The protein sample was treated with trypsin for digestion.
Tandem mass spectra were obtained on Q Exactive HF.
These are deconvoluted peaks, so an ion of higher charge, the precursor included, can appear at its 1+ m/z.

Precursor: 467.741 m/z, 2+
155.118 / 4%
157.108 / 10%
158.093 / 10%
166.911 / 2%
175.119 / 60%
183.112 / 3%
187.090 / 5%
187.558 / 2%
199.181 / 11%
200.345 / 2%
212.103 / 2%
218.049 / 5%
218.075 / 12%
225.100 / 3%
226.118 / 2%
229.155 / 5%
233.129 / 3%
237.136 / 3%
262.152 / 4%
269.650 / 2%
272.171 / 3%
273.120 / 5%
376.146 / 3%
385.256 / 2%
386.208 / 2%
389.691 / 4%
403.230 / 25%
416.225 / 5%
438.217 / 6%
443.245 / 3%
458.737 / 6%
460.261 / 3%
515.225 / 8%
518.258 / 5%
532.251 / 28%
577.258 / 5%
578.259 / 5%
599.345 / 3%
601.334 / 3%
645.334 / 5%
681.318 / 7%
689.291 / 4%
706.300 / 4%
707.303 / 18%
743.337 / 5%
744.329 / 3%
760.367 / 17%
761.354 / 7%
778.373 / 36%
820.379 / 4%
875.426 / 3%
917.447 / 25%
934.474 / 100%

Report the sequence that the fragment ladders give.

Precursor (2+) at m/z 467.741: neutral mass 933.467 Da.

y series, C-terminal residue first, counted from water plus a proton (19.018):
y1 175.119: +156.101 = R
y3 403.230: +228.111 = tentatively D + L/I, or E + V, or M + P, order unknown
y4 518.258: +115.028 = D
y5 681.318: +163.060 = Y
y6 778.373: +97.055 = P
From: last y ion; to: whole peptide (MH+); difference: 156.10 = R

b ions: N-terminus first, starting mass one proton (1.007):
b? 532.251: +531.244 = an unread stretch
b? 645.334: +113.083 = L/I
b? 760.367: +115.033 = D
Final b -> MH+ less water: 156.10 = R

Record: peptide RPYDLDR, matched; mass 933.467 Da, calculated. The masses do not tell L from I, so that choice is not read from the ladders.

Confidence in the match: 0.99
Assigned peaks: 157.108 y1-H2O, 158.093 y1-NH3, 175.119 y1, 237.136 b2-NH3, 273.120 y2-NH3, 386.208 y3-NH3, 389.691 y6²⁺, 403.230 y3, 458.737 p-H2O²⁺, 515.225 b4-NH3, 518.258 y4, 532.251 b4, 645.334 b5, 681.318 y5, 743.337 b6-NH3, 760.367 b6, 761.354 y6-NH3, 778.373 y6, 934.474 p